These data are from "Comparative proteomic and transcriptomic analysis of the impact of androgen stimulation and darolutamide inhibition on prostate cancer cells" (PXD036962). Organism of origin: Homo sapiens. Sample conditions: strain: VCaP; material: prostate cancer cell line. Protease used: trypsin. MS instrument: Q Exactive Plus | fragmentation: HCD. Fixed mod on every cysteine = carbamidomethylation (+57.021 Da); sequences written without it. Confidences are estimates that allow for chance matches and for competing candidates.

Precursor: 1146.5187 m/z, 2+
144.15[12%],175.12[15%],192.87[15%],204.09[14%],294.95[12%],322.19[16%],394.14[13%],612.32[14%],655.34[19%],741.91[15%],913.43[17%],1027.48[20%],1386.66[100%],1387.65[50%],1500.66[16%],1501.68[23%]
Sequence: M[Oxidation]VM[Oxidation]NNGLNPVYNEESFVFR
Confidence: 90%
Chemical formula: C100H150N26O32S2
Monoisotopic mass: 2291.0351 Da
Bonds covered: 7 of 18
Protein: 1-phosphatidylinositol 4,5-bisphosphate phosphodiesterase beta-4 (PLCB4, Q15147)
Location: 742-760
Fragment matches: y1 = 175.12; y2 = 322.19; y5 = 655.34; y7 = 913.43; y8 = 1027.48; y11 = 1386.66; b3 = 394.14